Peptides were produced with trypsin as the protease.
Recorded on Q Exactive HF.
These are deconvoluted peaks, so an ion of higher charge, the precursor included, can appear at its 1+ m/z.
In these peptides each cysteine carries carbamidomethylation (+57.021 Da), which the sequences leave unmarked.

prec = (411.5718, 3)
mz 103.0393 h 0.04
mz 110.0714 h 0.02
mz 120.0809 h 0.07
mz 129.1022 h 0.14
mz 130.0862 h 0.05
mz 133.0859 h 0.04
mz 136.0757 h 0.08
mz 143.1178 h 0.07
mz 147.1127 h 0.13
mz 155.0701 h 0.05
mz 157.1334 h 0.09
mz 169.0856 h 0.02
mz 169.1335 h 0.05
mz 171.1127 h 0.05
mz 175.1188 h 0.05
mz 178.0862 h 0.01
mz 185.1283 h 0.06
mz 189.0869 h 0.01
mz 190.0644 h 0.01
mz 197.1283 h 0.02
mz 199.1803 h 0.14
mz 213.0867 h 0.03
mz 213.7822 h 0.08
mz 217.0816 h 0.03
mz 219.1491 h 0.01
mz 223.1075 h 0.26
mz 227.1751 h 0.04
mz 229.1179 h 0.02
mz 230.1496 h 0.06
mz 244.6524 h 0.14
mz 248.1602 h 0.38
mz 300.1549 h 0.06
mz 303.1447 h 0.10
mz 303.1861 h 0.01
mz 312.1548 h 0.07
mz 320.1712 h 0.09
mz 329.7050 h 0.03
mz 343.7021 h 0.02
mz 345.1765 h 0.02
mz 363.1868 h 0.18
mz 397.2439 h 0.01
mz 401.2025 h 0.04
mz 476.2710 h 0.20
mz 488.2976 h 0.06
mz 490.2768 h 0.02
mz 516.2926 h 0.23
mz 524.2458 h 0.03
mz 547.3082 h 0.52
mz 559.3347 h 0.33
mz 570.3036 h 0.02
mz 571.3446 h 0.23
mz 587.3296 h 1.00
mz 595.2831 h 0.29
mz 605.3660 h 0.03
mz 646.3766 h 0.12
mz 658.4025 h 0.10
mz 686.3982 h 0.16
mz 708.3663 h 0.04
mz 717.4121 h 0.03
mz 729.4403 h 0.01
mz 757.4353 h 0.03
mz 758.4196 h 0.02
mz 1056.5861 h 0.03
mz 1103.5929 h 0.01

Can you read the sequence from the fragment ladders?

Precursor neutral mass is 1231.694 Da (m/z 411.5718, charge state 3+).

The y ions, taken from the C-terminus, build up from water plus a proton (19.018):
y1 147.1127: +128.0949 = K
y2 248.1602: +101.0475 = T
y3 363.1868: +115.0266 = D
y4 476.2710: +113.0842 = L/I
y5 547.3082: +71.0372 = A
y6 646.3766: +99.0684 = V
y7 717.4121: +71.0355 = A
From: last y ion; to: whole peptide (MH+); difference: 515.29 = an unassigned stretch

With a proton (1.007) as the starting point, the b ladder from the N-terminus reads:
b2 320.1712: +319.1639 = a gap that could be R + Y
b4 516.2926: +196.1214 = a gap that could be P + V
b5 587.3296: +71.0370 = A
b6 686.3982: +99.0686 = V
b7 757.4353: +71.0371 = A

Putting the steps together: {319.1639}{196.1214}AVALDTK. This is not a full sequence. L stands for leucine or isoleucine, which have the same mass.

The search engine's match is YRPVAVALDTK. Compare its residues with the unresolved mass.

Gap 319.1639 -> YR (319.164)
Gap 196.1214 -> PV (196.121)
Calculated mass 1231.692 Da; observed 1231.694 Da.

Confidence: 0.99
Labelled peaks:
mz,ion
129.1022,y1-18
130.0862,y1-17
136.0757,immonium Y
143.1178,int VA-28
147.1127,y1
157.1334,int AL-28
169.1335,int PV-28
171.1127,int VA
185.1283,int AL
189.0869,int DT-28
197.1283,int PV
217.0816,int DT
229.1179,int LD
230.1496,y2-18
248.1602,y2
300.1549,int ALD
303.1447,b2-17
320.1712,b2
343.7021,b6^2
345.1765,y3-18
363.1868,y3
401.2025,int ALDT
476.2710,y4
488.2976,a4
516.2926,b4
547.3082,y5
559.3347,a5
570.3036,b5-17
587.3296,b5
646.3766,y6
658.4025,a6
686.3982,b6
717.4121,y7
729.4403,a7
757.4353,b7